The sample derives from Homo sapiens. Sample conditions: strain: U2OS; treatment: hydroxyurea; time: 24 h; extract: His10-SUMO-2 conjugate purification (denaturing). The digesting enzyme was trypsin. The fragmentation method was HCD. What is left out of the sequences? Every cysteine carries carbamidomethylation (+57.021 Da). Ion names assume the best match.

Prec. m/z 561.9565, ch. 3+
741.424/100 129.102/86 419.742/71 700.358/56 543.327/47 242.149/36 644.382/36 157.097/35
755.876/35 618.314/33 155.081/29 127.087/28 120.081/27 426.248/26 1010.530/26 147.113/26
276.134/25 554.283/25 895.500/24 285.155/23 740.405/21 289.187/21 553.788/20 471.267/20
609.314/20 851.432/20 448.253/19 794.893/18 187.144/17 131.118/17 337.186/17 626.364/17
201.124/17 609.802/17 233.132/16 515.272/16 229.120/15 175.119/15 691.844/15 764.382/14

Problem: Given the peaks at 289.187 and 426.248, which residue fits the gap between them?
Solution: Observed difference: 137.061. Matching residue: histidine (H). Residue mass: 137.059.

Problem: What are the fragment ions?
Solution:
- y1, 147.113
- y3, 289.187
- y4, 426.248
- y6, 626.364
- y7, 740.405
- y12^2, 700.358
- y13^2, 764.382
- b1, 157.097
- b2, 285.155
- y2-17, 201.124
- y8-17, 851.432
- y10-18^2, 553.788
- y10-17^2, 554.283
- y11-17^2, 618.314
- y12-17^2, 691.844
- y13-17^2, 755.876
- a1, 129.102
- QF internal, 276.134
- imm(F), 120.081

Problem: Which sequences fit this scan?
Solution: (+43.01)-LQFQQQQNSIHAAK
Probability: 99%
Lower-ranked matches: none

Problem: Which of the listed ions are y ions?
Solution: y1, y3, y4, y6, y7, y12 and y13.

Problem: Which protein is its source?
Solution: Zinc finger CCCH domain-containing protein 14 (ZC3H14, Q6PJT7), residues 232 to 245.

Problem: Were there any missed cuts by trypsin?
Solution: Missed sites: 0.